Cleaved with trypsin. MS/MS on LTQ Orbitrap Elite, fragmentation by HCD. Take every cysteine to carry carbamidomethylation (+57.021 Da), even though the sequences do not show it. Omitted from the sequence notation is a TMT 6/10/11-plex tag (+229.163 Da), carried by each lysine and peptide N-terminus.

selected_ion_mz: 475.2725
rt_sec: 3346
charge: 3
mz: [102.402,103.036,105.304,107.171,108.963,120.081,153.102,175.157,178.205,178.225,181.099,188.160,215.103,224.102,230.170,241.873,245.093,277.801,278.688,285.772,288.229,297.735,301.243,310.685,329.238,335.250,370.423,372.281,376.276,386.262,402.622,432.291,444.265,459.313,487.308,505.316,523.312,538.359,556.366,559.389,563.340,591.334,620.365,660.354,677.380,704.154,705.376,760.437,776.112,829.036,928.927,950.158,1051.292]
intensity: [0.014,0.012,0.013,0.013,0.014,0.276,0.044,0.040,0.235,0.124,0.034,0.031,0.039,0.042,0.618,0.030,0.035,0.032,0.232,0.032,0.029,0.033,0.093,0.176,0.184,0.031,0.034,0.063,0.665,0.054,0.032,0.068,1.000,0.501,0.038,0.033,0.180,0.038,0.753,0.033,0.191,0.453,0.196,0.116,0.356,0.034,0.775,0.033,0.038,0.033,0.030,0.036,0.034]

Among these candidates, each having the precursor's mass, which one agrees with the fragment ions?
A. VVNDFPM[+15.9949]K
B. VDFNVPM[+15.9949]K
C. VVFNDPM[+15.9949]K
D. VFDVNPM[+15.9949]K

B, i.e. VDFNVPM[+15.9949]K.

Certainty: 99%
Peak assignments: 120.081 immonium F; 230.170 whole tag; 245.093 internal PM[+15.9949]; 278.688 y3-CH4SO²⁺; 301.243 a1; 310.685 y3²⁺; 329.238 b1; 376.276 y1; 444.265 b2; 459.313 y2-CH4SO; 523.312 y2; 556.366 y3-CH4SO; 563.340 a3; 591.334 b3; 620.365 y3; 677.380 a4; 705.376 b4